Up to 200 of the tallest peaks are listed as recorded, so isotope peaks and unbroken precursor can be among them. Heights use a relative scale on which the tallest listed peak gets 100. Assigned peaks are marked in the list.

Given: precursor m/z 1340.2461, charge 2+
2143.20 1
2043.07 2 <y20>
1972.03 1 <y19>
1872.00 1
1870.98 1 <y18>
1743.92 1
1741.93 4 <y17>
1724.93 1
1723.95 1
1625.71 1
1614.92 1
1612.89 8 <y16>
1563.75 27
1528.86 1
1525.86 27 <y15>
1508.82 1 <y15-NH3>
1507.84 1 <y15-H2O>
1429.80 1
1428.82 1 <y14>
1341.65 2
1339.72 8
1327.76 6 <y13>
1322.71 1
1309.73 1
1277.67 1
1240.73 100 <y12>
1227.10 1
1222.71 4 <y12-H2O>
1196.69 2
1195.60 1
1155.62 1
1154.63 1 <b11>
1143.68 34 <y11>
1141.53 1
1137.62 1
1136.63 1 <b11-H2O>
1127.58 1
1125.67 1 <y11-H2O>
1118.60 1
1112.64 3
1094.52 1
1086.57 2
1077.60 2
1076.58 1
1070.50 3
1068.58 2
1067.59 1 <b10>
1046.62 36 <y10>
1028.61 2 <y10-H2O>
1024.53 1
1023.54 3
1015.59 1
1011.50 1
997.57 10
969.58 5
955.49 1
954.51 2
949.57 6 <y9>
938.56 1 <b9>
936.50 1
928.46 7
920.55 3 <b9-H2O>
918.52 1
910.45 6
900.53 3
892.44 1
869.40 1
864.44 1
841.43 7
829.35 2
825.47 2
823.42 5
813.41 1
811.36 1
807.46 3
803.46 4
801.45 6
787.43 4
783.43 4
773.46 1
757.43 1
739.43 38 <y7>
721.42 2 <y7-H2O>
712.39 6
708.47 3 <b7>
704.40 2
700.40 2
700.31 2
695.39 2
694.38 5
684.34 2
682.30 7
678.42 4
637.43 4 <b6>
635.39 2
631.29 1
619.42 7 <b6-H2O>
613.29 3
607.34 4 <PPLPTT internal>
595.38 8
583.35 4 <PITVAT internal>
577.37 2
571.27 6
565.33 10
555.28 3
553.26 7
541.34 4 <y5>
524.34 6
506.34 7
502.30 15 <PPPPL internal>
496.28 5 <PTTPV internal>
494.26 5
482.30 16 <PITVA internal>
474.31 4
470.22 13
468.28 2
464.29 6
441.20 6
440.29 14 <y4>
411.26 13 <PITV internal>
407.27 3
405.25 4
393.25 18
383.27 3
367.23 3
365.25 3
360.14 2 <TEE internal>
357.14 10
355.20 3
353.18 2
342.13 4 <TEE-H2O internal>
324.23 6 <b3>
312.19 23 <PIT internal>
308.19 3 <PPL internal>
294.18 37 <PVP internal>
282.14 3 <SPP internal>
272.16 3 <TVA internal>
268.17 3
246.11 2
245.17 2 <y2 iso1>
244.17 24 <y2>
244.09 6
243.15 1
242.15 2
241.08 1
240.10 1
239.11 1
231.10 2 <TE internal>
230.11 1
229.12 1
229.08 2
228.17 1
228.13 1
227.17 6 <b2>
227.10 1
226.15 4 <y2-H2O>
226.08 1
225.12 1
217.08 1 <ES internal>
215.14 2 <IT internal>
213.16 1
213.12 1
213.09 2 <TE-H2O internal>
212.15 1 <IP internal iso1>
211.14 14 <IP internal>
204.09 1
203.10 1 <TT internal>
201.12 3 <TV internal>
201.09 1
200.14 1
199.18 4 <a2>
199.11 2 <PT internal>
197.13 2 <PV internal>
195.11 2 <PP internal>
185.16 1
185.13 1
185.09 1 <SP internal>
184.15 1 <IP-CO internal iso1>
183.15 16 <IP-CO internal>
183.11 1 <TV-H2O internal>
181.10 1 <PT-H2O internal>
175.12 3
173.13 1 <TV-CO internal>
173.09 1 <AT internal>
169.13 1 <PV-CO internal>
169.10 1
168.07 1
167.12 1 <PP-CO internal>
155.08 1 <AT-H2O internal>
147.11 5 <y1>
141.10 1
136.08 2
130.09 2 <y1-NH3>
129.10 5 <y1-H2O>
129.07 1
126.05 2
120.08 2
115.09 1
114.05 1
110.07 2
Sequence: IIPITVATEESPTSPPPPLPTTPVPK [confident]
Modifications: none
Formula: C124H203N27O38
Share of listed intensity explained: 61%
Protein: Uncharacterized protein LOC118262006 isoform X1 (LOC118262006, A0A9R0E202)
Protein positions: 753-778
Measured neutral mass: 2678.478 Da
Stretches of unproven order: I4-V6, P18-L19, P20-T21, P23-V24

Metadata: The study's record names Spodoptera frugiperda and Trichoplusia ni. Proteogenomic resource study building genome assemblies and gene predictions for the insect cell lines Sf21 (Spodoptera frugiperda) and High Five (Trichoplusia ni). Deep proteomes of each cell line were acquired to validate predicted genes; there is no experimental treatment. Sample details: strain: Sf21; material: cells; extract: tryptic peptides, high pH reversed-phase prefractionated; method: MaxQuant Andromeda peak list, HCD FTMS. Peptides were generated by digestion with trypsin. The peak lists were processed by MaxQuant, which moves fragments of known charge to their 1+ m/z.